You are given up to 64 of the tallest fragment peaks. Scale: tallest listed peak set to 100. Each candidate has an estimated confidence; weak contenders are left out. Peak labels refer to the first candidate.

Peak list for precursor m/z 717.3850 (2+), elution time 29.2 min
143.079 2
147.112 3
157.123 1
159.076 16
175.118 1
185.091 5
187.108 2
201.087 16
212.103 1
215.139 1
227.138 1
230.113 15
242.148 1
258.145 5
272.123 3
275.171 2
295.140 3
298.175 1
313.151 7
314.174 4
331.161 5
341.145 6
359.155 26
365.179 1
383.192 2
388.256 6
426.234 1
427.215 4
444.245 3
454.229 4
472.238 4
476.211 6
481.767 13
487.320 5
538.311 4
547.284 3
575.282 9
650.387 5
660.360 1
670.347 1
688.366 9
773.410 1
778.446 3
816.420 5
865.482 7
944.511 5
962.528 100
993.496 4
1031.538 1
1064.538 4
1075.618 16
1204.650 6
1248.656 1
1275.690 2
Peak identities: 147.11 y1 +K, 275.17 y2 +Q, 388.26 y3 +L, 487.32 y4 +V, 650.39 y5 +Y, 778.45 y6 +Q, 865.48 y7 +S, 962.53 y8 +P, 481.77 y8^2, 1075.62 y9 +L, 538.31 y9^2, 1204.65 y10 +E, 1275.69 y11 +A, 159.08 b2 +SA, 230.11 b3 +A, 359.16 b4 +E, 472.24 b5 +L, 258.15 y2-NH3, 944.51 y8-H2O, 212.10 b3-H2O, 341.15 b4-H2O, 454.23 b5-H2O, 331.16 a4, 444.25 a5, 185.09 int. PS, 201.09 int. AE, 242.15 int. LQ, 272.12 int. AAE, 295.14 int. PSQ-H2O, 298.18 int. LPS, 313.15 int. PSQ, 426.23 int. LPSQ, 427.22 int. ELPS, 476.21 int. PSQY, 575.28 int. PSQYV, 688.37 int. PSQYVL
Peptide call: SAAELPSQYVLQK
Chance of being right: 99%
Could also be: -
PTMs: none | Error: -0.5 ppm | Explained intensity: 89% | Bonds covered: 11 of 12 | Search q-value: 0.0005 | Neutral mass: 1432.755 Da

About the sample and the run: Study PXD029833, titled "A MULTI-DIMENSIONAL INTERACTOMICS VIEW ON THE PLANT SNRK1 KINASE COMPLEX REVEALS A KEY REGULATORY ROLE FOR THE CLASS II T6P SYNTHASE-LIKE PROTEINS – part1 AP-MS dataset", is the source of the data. Species: Arabidopsis thaliana. The study maps the protein interaction landscape of the plant SnRK1 kinase complex in Arabidopsis. This part holds affinity purification–mass spectrometry runs of GSrhino-tagged SnRK1 subunits and interactors, expressed in cell cultures or seedlings, with some experiments using DSP cross-linking or digitonin. The digesting enzyme was trypsin.